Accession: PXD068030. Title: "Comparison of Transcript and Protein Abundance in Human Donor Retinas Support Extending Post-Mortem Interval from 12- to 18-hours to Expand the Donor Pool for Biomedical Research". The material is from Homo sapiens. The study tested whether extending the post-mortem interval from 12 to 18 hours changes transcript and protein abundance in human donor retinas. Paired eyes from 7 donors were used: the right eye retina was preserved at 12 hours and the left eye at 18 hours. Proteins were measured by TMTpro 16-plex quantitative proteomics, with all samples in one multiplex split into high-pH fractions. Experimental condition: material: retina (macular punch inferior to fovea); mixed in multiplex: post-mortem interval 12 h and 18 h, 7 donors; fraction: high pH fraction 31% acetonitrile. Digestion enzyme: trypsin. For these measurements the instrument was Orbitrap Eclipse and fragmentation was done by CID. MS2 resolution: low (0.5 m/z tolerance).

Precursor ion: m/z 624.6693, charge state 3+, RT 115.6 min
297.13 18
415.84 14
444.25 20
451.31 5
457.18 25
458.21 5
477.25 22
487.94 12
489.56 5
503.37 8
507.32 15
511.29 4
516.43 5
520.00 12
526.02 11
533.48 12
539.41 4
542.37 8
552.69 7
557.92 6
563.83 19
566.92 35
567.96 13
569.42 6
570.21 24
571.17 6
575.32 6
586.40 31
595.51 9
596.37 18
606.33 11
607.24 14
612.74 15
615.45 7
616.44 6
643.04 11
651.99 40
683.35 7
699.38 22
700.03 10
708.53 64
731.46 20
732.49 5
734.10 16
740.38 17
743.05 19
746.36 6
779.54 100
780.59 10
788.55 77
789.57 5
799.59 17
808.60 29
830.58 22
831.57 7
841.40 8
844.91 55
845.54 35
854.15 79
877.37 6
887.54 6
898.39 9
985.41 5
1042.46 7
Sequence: [+304.2071]-VVLDVGSGTGILC[+57.0215]MF, high
Mods: a TMTpro tag on the N-terminus and carbamidomethylation on C13; Molecular formula: C77[13C]7H139N17[15N]2O24S2; Calculated monoisotopic mass: 1870.9857 Da; Precursor error: +0.2 ppm; Intensity explained: 64%; Backbone bonds with an ion: 12 of 14; Protein's organism: Homo sapiens; Neutral mass: 1870.986 Da; Termini: one end was not made by the enzyme; Order not fixed by the main ion series: V1-V2, L3-D4
Peak assignments: 297.13 (y2) | 457.18 (y3) | 458.21 (y3+i) | 487.94 (b7^2) | 503.37 (b2) | 507.32 (b8-18^2) | 516.43 (b8^2) | 557.92 (b9-18^2) | 566.92 (b9^2) | 570.21 (y4) | 571.17 (y4+i) | 586.40 (b10-18^2) | 595.51 (b10^2) | 643.04 (b11-18^2) | 651.99 (b11^2) | 683.35 (y5) | 708.53 (b12^2) | 731.46 (b4) | 732.49 (b4+i) | 740.38 (y6) | 779.54 (b13-18^2) | 788.55 (b13^2) | 830.58 (b5) | 831.57 (b5+i) | 841.40 (y7) | 844.91 (b14-18^2) | 854.15 (b14^2) | 887.54 (b6) | 898.39 (y8) | 985.41 (y9) | 1042.46 (y10)